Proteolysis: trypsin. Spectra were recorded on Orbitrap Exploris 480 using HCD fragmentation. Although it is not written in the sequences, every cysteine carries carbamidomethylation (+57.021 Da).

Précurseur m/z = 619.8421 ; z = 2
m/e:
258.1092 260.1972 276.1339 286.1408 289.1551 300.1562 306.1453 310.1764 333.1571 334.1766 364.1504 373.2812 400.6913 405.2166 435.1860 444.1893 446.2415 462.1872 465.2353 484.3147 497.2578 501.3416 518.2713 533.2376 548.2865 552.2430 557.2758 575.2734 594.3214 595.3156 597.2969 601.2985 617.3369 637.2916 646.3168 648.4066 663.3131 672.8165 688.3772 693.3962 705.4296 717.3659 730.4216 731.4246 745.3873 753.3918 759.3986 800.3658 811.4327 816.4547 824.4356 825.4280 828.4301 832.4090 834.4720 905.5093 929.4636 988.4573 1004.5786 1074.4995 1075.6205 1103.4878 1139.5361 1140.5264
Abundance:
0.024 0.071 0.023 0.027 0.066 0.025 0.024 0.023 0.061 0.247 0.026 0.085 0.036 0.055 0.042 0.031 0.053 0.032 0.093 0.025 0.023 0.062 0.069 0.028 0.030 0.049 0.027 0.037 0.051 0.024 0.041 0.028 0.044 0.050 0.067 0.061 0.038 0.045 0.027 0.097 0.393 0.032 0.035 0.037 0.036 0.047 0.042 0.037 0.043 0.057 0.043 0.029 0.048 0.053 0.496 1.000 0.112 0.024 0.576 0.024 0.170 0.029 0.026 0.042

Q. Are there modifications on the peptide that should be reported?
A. No, there is none to report.

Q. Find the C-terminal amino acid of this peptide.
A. Lysine, written K.

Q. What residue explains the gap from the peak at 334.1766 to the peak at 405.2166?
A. The residue matching the gap of 71.0400 is alanine (A), residue mass 71.0371.

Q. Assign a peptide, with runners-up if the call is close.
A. YAVAEGFQLLK
Assignment confidence: very high
Close rivals: none

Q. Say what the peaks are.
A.
ion	m/z
int. AEG	258.11
y2	260.20
int. FQ	276.13
int. VAE	300.16
int. GFQ	333.16
b3	334.18
y3	373.28
b4	405.22
int. GFQL	446.24
y4-NH3	484.31
y4	501.34
y5	648.41
y6	705.43
y7-H2O	816.45
y7	834.47
y8	905.51
y9	1004.58
y10	1075.62